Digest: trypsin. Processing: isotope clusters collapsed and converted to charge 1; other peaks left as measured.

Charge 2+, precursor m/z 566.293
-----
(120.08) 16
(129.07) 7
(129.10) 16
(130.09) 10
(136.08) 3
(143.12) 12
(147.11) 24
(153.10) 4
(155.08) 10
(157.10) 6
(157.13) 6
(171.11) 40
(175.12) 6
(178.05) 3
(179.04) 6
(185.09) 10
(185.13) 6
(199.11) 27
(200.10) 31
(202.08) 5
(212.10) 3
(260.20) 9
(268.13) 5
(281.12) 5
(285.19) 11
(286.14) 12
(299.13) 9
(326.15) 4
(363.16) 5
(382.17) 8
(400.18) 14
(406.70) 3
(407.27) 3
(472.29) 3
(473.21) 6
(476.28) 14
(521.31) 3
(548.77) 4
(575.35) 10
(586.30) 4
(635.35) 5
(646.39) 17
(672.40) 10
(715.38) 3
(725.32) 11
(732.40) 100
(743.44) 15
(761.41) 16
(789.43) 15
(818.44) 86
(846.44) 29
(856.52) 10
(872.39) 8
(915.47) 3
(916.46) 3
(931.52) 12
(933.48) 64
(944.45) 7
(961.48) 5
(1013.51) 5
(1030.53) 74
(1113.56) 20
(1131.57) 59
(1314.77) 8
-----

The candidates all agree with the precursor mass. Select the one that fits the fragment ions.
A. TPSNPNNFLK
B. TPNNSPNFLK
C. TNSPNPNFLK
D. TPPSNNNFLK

TPSNPNNFLK, option A.

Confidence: 99%
Ion assignments:
m/z 147.11: y1 +K
m/z 260.20: y2 +L
m/z 407.27: y3 +F
m/z 521.31: y4 +N
m/z 635.35: y5 +N
m/z 732.40: y6 +P
m/z 846.44: y7 +N
m/z 933.48: y8 +S
m/z 1030.53: y9 +P
m/z 199.11: b2 +TP
m/z 286.14: b3 +S
m/z 400.18: b4 +N
m/z 725.32: b7 +PNN
m/z 872.39: b8 +F
m/z 129.10: y1-18
m/z 130.09: y1-17
m/z 715.38: y6-17
m/z 915.47: y8-18
m/z 916.46: y8-17
m/z 1013.51: y9-17
m/z 268.13: b3-18
m/z 382.17: b4-18
m/z 171.11: a2
m/z 157.10: PS-28 internal
m/z 185.09: PS internal
m/z 202.08: SN internal
m/z 212.10: NP internal
m/z 281.12: PSN-18 internal
m/z 299.13: PSN internal
m/z 326.15: NPN internal
m/z 473.21: PNNF internal
m/z 586.30: PNNFL internal
m/z 120.08: imm(F)